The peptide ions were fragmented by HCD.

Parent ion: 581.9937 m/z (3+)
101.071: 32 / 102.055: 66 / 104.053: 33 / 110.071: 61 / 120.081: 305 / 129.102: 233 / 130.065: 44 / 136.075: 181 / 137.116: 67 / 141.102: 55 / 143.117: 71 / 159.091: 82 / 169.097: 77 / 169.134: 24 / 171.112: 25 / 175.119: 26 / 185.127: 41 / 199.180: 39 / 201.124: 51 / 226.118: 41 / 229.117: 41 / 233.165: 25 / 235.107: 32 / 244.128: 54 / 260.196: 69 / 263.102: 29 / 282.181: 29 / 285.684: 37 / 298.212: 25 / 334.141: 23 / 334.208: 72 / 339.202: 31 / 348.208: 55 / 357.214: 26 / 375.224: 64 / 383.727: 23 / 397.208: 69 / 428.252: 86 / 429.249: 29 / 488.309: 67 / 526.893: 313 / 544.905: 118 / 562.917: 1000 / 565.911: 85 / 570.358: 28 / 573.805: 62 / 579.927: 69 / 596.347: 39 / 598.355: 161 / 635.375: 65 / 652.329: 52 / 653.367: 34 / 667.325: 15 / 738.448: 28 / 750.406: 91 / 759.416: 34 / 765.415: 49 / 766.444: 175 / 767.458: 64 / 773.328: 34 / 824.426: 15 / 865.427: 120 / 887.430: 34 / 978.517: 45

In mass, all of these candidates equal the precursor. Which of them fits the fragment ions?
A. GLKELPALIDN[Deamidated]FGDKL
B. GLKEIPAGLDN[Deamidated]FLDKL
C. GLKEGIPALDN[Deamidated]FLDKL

Final answer: C, GLKEGIPALDN[Deamidated]FLDKL.

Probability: 99%
Matched peaks:
102.055	imm(E)
120.081	imm(F)
141.102	b3-H2O++
143.117	a2
171.112	b2
260.196	y2
282.181	b3-NH3
339.202	b7-H2O++
348.208	b7++
357.214	y3-H2O
375.224	y3
383.727	b8++
397.208	int EGIP
428.252	b4
488.309	y4
570.358	a6
573.805	y10++
598.355	b6
635.375	y5
738.448	a8
750.406	y6
766.444	b8
865.427	y7
978.517	y8